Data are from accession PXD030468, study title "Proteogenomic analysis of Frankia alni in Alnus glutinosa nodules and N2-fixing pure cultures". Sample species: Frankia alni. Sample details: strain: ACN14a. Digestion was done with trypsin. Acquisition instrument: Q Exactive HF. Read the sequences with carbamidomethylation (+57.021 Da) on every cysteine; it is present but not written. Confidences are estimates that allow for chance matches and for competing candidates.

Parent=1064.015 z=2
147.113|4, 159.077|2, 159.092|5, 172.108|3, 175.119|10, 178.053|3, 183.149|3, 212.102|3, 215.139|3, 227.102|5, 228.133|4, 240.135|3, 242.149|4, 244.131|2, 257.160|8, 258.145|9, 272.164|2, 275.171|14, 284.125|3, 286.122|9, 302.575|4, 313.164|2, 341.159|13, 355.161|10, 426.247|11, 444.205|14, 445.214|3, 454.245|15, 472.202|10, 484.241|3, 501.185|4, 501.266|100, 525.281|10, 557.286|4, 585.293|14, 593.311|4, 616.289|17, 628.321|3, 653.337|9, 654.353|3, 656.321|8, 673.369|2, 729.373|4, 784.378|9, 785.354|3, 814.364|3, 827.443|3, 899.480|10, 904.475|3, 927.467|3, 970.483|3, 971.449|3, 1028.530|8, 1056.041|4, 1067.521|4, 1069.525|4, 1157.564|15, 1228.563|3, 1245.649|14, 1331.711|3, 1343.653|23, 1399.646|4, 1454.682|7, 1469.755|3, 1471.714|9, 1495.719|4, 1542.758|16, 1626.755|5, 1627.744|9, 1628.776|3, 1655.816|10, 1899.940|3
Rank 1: MPGWLAQWEEGLLDPEQK
Estimated probability: 0.99
Intensity explained: 72% | Bond coverage: 13 of 17 | Source protein: Citrate synthase (gltA, Q0RUE9)
Ions assigned: {"501.266": "y4", "1343.653": "y11", "616.289": "y5", "1542.758": "y13", "1157.564": "y10", "454.245": "int(PGWL)", "275.171": "y2", "585.293": "b5", "444.205": "a4", "341.159": "int(PGW)", "899.480": "y8", "1655.816": "y14", "525.281": "int(PGWLA)", "472.202": "b4", "355.161": "int(PEQ)", "258.145": "y2-NH3", "286.122": "b3", "784.378": "b7", "1471.714": "y12", "653.337": "int(PGWLAQ)", "1028.530": "y9", "257.160": "y2-H2O", "656.321": "b6", "1454.682": "y12-NH3", "1626.755": "b14", "227.102": "int(PE)", "159.092": "W immonium", "147.113": "y1", "729.373": "y6", "557.286": "a5", "1228.563": "b10", "484.241": "y4-NH3"}